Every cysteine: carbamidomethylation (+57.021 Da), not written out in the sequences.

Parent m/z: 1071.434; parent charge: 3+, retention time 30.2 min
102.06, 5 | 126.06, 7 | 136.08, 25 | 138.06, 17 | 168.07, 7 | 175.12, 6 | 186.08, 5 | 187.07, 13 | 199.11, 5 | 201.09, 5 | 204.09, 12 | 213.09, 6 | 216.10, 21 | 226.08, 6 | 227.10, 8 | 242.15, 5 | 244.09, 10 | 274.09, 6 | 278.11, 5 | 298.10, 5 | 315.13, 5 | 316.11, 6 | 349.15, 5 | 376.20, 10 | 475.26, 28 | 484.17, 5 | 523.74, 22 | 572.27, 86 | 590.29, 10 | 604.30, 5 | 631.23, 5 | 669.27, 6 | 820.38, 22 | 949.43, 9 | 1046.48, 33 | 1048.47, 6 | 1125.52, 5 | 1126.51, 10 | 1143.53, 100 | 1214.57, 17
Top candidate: GEGEEETENNDSETAENYAPPETEDVSNR (fairly high, 90%)
PTMs: none; Formula: C127H190N36O62; Monoisotopic mass: 3211.2821 Da; Source protein: Sperm acrosome membrane-associated protein 1 (SPACA1, Q9HBV2); Position in protein: 45-73; Neutral mass: 3211.280 Da
Ion assignments: 1143.53 -> y(10); 572.27 -> y(10) 2+; 1046.48 -> y(9); 475.26 -> y(4); 136.08 -> imm. Y; 820.38 -> y(7); 523.74 -> y(9) 2+; 216.10 -> a(3); 1214.57 -> y(11); 187.07 -> b(2); 590.29 -> y(5); 1126.51 -> y(10)-NH3; 376.20 -> y(3); 244.09 -> b(3); 949.43 -> y(8); 227.10 -> internal PE; 316.11 -> internal EGE; 226.08 -> b(3)-H2O; 175.12 -> y(1); 298.10 -> internal EGE-H2O; 1125.52 -> y(10)-H2O; 199.11 -> internal PE-CO; 631.23 -> b(6); 102.06 -> imm. E; 201.09 -> internal AE; 349.15 -> internal NYA; 484.17 -> b(5)-H2O; 315.13 -> internal AEN; 278.11 -> internal NY

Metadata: This one is from Homo sapiens. Sample conditions: material: ejaculated spermatozoa. The peptide ions were fragmented by HCD.